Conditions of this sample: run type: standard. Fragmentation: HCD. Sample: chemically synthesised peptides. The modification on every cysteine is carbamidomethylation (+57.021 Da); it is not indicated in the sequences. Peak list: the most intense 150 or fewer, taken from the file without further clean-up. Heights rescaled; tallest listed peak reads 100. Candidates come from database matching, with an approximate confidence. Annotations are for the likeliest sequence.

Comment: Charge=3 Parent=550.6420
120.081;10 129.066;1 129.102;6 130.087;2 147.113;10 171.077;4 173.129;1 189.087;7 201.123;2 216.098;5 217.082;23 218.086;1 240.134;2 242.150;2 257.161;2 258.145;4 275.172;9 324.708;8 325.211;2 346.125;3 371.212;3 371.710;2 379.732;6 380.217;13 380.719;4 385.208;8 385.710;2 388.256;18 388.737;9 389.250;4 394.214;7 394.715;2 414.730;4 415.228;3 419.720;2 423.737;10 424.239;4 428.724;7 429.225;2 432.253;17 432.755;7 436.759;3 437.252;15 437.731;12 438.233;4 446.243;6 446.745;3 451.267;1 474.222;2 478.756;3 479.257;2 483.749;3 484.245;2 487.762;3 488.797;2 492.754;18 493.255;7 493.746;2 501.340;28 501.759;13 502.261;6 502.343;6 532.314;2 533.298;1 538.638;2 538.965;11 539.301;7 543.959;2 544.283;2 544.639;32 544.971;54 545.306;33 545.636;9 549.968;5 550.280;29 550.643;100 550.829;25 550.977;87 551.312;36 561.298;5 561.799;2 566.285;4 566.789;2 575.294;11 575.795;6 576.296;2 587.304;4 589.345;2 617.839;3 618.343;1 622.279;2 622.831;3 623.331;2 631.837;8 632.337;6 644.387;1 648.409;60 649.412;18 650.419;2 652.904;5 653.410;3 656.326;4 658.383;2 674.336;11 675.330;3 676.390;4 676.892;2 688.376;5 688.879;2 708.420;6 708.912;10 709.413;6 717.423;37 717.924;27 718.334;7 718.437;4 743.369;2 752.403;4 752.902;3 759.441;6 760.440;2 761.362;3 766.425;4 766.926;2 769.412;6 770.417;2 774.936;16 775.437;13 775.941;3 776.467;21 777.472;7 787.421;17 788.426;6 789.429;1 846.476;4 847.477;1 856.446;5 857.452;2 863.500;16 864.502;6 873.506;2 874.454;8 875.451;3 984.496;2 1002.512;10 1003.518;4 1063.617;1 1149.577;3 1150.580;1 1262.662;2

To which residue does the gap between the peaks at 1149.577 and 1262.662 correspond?
For a gap of 113.085, the match is leucine or isoleucine (L/I), with residue mass 113.084.

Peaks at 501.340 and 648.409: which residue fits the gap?
Measured gap 147.069 versus residue mass 147.068: a match to phenylalanine (F).

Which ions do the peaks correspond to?
550.643 → p+++
550.977 → p+++ isotope
648.409 → y5
544.971 → p-NH3+++
717.423 → y12++
551.312 → p+++ 2nd isotope
545.306 → p-NH3+++ isotope
544.639 → p-H2O+++
501.340 → y4
717.924 → y12++ isotope
217.082 → b2
776.467 → y6
492.754 → b9-H2O++
388.256 → y3
649.412 → y5 isotope
432.253 → y7++
787.421 → b7
863.500 → y7
774.936 → y13++
775.437 → y13++ isotope
501.759 → b9++
437.731 → b8++
674.336 → b6
575.294 → b10++
147.113 → y1
708.912 → y12-NH3++
423.737 → y7-NH3++
1002.512 → b9
120.081 → imm(F)
545.636 → p-NH3+++ 2nd isotope
275.172 → y2
388.737 → y6++
324.708 → y5++
874.454 → b8
631.837 → b11++
385.208 → b7-H2O++
189.087 → a2
428.724 → b8-H2O++
493.255 → b9-H2O++ isotope
394.214 → b7++
777.472 → y6 isotope
432.755 → y7++ isotope
769.412 → b7-H2O
575.795 → b10++ isotope
709.413 → y12-NH3++ isotope
864.502 → y7 isotope
502.261 → b9++ isotope
129.102 → y1-H2O
708.420 → y12-H2O++
788.426 → b7 isotope
759.441 → y6-NH3
632.337 → b11++ isotope
502.343 → y4 isotope
652.904 → y11++
216.098 → SQ internal
856.446 → b8-H2O
688.376 → b12++
258.145 → y2-NH3
1003.518 → b9 isotope
587.304 → b5
424.239 → y7-NH3++ isotope
766.425 → y13-NH3++
656.326 → b6-H2O
846.476 → y7-NH3
438.233 → b8++ isotope
566.285 → b10-H2O++
752.403 → b13++
1149.577 → b10
775.941 → y13++ 2nd isotope
346.125 → b3
653.410 → y11++ isotope
622.831 → b11-H2O++
875.451 → b8 isotope
752.902 → b13++ isotope
766.926 → y13-NH3++ isotope
201.123 → IS internal
566.789 → b10-H2O++ isotope
760.440 → y6-NH3 isotope
488.797 → y8++
130.087 → y1-NH3
394.715 → b7++ isotope
688.879 → b12++ isotope
650.419 → y5 2nd isotope
474.222 → b4
770.417 → b7-H2O isotope
984.496 → b9-H2O
429.225 → b8-H2O++ isotope
242.150 → IQ internal
257.161 → y2-H2O
532.314 → y9++
325.211 → y5++ isotope
857.452 → b8-H2O isotope
1262.662 → b11
623.331 → b11-H2O++ isotope
385.710 → b7-H2O++ isotope
576.296 → b10++ 2nd isotope
173.129 → IS-CO internal
218.086 → b2 isotope
1063.617 → y9
789.429 → b7 2nd isotope
644.387 → y11-NH3++
847.477 → y7-NH3 isotope
1150.580 → b10 isotope

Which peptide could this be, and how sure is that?
1. TDEKISLSQFLIQK	99%